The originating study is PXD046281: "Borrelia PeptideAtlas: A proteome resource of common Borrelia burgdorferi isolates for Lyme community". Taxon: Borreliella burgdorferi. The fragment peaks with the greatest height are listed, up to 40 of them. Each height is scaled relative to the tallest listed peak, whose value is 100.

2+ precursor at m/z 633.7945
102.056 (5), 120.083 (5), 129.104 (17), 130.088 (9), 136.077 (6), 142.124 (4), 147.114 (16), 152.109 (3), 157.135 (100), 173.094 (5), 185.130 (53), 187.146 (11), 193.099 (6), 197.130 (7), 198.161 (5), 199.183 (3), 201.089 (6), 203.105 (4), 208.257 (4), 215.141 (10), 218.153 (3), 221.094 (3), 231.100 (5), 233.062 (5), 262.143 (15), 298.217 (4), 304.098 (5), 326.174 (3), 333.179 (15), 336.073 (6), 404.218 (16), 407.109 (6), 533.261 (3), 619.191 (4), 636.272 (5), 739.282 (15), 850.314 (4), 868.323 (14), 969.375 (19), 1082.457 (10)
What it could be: not identified
Neutral mass: 1265.574 Da